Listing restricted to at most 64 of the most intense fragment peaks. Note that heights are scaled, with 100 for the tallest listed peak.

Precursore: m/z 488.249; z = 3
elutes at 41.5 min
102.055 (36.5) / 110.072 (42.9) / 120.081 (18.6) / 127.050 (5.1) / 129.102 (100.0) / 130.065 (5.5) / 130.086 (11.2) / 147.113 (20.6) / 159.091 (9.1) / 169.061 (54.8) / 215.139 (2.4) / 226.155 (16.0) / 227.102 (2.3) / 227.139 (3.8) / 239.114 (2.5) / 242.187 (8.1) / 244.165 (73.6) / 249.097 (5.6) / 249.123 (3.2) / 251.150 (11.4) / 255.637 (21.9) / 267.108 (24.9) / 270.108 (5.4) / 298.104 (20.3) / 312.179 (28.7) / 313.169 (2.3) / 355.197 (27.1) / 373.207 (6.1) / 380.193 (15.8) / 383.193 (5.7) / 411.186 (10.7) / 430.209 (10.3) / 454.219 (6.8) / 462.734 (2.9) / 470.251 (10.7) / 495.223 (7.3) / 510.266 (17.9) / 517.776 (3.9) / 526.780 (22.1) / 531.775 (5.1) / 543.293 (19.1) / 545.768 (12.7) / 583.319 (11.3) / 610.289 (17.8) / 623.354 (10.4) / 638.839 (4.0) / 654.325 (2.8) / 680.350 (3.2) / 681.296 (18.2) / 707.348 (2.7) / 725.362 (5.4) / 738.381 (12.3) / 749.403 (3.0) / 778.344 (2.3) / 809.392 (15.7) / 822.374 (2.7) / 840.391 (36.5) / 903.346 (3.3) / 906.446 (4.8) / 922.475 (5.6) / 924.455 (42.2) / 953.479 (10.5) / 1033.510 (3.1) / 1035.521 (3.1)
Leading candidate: AN[-17.0265]EIKWDLHEPK
Est. probability: 75%
Observed mass: 1461.725 Da
Explained peaks:
129.102: y1-H2O
244.165: y2
169.061: b2
110.072: imm(H)
924.455: y7
102.055: imm(E)
840.391: b7
312.179: y5++
355.197: y3-H2O
267.108: HE internal
526.780: y8++
255.637: y4++
147.113: y1
298.104: b3
543.293: IKWD internal
510.266: y4
610.289: b10++
226.155: y2-H2O
380.193: LHE internal
545.768: b9++
738.381: y6
251.150: LH internal
583.319: y9++
130.086: y1-NH3
411.186: b4
953.479: b8
623.354: y5
430.209: KWD internal
159.091: imm(W)
242.187: IK internal
495.223: DLHE internal
454.219: y7-NH3++
373.207: y3
383.193: a4
249.097: HE-H2O internal
270.108: a3
725.362: b6
906.446: y7-H2O
638.839: y10-H2O++
517.776: y8-H2O++
227.139: y2-NH3
1035.521: y8-NH3
462.734: y7++
707.348: b6-H2O
822.374: b7-H2O
239.114: HE-CO internal
227.102: EP internal

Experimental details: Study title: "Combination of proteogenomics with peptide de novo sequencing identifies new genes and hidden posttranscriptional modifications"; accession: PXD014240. The sample under study is from Sordaria macrospora. Conditions of this sample: strain: R19027 (wild type); genotype: wild type; genome: PRJNA391581; material: mycelium; time: 7 days; medium: BMM liquid medium; method: trypsin digestion, pH 8. The protease here was trypsin.